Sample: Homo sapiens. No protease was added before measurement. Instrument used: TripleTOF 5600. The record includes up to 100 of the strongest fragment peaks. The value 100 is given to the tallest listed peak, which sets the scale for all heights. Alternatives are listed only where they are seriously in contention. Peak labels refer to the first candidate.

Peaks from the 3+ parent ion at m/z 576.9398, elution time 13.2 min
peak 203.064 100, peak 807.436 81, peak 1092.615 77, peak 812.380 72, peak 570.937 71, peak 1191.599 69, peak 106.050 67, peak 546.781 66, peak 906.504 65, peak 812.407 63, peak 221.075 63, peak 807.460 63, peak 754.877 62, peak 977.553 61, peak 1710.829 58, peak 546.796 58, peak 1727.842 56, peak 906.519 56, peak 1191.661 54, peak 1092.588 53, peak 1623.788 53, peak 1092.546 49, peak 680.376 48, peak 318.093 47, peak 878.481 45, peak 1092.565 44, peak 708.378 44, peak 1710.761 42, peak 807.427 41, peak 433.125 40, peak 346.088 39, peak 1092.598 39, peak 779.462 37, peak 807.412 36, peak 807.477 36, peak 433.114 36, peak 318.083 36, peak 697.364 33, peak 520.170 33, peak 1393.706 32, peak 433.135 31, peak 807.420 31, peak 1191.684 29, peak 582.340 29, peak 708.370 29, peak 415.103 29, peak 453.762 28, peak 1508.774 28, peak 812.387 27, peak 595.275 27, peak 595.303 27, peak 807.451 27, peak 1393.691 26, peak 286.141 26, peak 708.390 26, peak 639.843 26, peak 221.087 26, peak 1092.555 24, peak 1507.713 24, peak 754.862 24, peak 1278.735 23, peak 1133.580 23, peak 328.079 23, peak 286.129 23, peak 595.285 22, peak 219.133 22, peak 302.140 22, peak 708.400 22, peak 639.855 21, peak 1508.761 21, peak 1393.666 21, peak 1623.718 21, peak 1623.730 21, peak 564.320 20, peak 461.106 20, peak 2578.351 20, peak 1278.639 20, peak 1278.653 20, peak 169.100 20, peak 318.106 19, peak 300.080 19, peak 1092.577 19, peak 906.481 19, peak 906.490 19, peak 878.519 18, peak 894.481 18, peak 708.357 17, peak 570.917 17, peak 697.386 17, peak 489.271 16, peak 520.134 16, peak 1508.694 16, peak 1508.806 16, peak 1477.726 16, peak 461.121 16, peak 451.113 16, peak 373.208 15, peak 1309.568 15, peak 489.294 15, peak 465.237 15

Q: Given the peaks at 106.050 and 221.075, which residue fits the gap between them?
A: The gap is 115.025, which matches aspartate (D), residue mass 115.027.

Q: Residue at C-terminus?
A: Serine, symbol S.

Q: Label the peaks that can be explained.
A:
ion	m/z
y1	106.050
y2	221.075
y4	451.113
b5	595.285
b6	708.370
b7	807.436
b8	906.504
b8 2+	453.762
b9	977.553
b9 2+	489.271
b10	1092.565
b10 2+	546.781
b11	1191.661
b12	1278.653
b12 2+	639.843
b13	1393.691
b13 2+	697.364
b14	1508.694
b14 2+	754.862
b15	1623.730
b15 2+	812.380
y2-H2O	203.064
y3-H2O	318.093
y4-H2O	433.125
y5-H2O	520.170
a6	680.376
a8	878.519
p-H2O 3+	570.937
int VAD	286.141
int DVS	302.140
int DDD	346.088

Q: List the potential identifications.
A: VDKDHLVVADVSDDDS, 99%

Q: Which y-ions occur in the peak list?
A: y1, y2 and y4.

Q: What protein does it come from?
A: Neuronal cell adhesion molecule (NRCAM, Q92823), residues 596 to 611.

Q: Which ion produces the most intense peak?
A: Ion y2-H2O is the peak at m/z 203.064: the last 2 residues (DS), charge 1+ after loss of water.

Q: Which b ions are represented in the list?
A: b5, b6, b7, b8, b9, b10, b11, b12, b13, b14 and b15.